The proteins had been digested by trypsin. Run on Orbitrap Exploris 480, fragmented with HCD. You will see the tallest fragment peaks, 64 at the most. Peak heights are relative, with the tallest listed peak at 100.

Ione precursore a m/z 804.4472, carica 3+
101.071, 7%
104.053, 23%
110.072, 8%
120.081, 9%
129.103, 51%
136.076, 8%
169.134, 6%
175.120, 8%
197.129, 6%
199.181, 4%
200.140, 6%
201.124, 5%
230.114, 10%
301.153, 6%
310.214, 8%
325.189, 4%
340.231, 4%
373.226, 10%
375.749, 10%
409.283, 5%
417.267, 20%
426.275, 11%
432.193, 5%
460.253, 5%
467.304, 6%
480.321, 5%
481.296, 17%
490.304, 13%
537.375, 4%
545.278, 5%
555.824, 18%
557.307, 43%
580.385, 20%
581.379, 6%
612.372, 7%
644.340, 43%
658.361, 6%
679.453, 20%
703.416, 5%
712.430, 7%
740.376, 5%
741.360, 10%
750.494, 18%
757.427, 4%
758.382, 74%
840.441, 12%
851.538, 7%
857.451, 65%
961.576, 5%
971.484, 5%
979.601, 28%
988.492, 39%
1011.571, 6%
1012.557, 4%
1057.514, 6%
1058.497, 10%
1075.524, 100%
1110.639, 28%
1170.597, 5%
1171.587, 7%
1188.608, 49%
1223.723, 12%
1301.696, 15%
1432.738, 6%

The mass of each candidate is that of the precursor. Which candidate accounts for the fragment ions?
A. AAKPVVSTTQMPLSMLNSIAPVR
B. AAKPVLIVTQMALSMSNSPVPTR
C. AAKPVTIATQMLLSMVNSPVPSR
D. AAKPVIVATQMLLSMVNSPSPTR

Answer: D, AAKPVIVATQMLLSMVNSPSPTR.

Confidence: very high, 99%
Fragment annotation:
  175.120 y1
  373.226 y3
  460.253 y4
  557.307 y5
  644.340 y6
  758.382 y7
  857.451 y8
  988.492 y9
  1075.524 y10
  1188.608 y11
  1301.696 y12
  1432.738 y13
  467.304 b5
  580.385 b6
  679.453 b7
  340.231 b7²⁺
  750.494 b8
  375.749 b8²⁺
  851.538 b9
  426.275 b9²⁺
  979.601 b10
  490.304 b10²⁺
  1110.639 b11
  555.824 b11²⁺
  1223.723 b12
  612.372 b12²⁺
  712.430 b14²⁺
  740.376 y7-H2O
  741.360 y7-NH3
  1057.514 y10-H2O
  1058.497 y10-NH3
  1170.597 y11-H2O
  1171.587 y11-NH3
  417.267 b9-H2O²⁺
  481.296 b10-H2O²⁺
  703.416 b14-H2O²⁺
  169.134 internal PV-CO
  197.129 internal PV
  200.140 internal AK
  201.124 internal LS
  230.114 internal TQ
  301.153 internal ATQ
  310.214 internal PVI
  409.283 internal PVIV
  432.193 internal ATQM
  480.321 internal PVIVA
  101.071 imm(Q)
  104.053 imm(M)